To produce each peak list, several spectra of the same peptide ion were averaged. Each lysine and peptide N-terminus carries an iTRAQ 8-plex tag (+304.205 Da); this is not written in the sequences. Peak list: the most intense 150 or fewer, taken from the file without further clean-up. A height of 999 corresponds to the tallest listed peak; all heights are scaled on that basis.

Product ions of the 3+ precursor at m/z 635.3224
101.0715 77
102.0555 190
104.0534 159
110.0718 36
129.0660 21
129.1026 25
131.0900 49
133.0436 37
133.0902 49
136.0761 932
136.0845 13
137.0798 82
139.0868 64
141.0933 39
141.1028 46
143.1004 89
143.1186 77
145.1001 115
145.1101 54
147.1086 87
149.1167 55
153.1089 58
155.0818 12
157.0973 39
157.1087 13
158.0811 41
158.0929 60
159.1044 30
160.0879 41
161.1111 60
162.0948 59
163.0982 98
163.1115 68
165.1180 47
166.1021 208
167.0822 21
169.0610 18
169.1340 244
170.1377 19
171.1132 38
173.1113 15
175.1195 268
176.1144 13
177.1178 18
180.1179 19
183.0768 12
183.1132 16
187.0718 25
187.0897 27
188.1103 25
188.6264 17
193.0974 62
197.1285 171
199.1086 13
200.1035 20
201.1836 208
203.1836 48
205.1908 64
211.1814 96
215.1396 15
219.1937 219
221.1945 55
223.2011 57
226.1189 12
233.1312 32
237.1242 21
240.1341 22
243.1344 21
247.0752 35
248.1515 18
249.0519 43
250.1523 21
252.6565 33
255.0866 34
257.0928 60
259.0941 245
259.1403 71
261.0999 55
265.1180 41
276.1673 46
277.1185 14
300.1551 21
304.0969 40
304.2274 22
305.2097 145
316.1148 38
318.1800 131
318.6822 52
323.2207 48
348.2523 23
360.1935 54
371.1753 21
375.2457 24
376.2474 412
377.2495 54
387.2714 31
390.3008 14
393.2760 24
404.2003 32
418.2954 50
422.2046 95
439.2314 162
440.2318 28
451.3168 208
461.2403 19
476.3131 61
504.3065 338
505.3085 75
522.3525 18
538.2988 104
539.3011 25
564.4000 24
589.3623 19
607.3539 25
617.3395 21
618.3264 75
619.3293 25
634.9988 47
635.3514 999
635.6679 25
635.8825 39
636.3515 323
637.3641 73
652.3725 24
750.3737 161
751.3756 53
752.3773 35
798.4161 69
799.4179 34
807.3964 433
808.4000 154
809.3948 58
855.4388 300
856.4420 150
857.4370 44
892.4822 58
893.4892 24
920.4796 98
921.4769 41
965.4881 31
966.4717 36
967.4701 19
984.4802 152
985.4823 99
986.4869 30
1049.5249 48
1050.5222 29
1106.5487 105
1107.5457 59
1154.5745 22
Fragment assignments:
136.08 Y immonium
807.40 b5
376.25 b1
504.31 b2
855.44 y7
175.12 y1
169.13 PV-CO internal
102.06 E immonium
197.13 PV internal
439.23 y3
750.37 b4
104.05 M immonium
808.40 b5 isotope
984.48 y8
856.44 y7 isotope
305.21 cleaved tag
318.18 y5 2+
1106.55 b8
538.30 y4
985.48 y8 isotope
920.48 b6
422.20 y3-NH3
137.08 Y immonium isotope
101.07 Q immonium
143.12 GL-CO internal
618.33 b3-NH3
505.31 b2 isotope
259.14 y2-NH3
798.42 y6
476.31 a2
158.09 y1-NH3
1107.55 b8 isotope
809.39 b5 2nd isotope
892.48 a6
360.19 YPV internal
377.25 b1 isotope
751.38 b4 isotope
318.68 y5 2+ isotope
1049.52 b7
276.17 y2
857.44 y7 2nd isotope
265.12 YT internal
921.48 b6 isotope
304.10 MDG internal
171.11 GL internal
966.47 y8-H2O
247.08 MD internal
752.38 b4 2nd isotope
799.42 y6 isotope
986.49 y8 2nd isotope
1050.52 b7 isotope
440.23 y3 isotope
539.30 y4 isotope
607.35 a3
187.07 EG internal
619.33 b3-NH3 isotope
893.49 a6 isotope
348.25 a1
1154.57 y10
237.12 YT-CO internal
617.34 b3-H2O
300.16 GLE internal
243.13 LE internal
967.47 y8-H2O isotope
170.14 PV-CO internal isotope
461.24 PVYT internal
169.06 EG-H2O internal
215.14 LE-CO internal
157.11 y1-H2O
What it could be:
* AQMDGLEGYPVYTR	0.99
Modifications: only the fixed ones; Elemental formula: C77[13C]7H130N21[15N]O26S; Explained intensity: 57%; Protein: Bifunctional protein PutA (putA, P09546); Residues: 445-458; Residues the ladder does not order: M3-D4

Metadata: Organism(s): Escherichia coli. Which fragmentation method? HCD.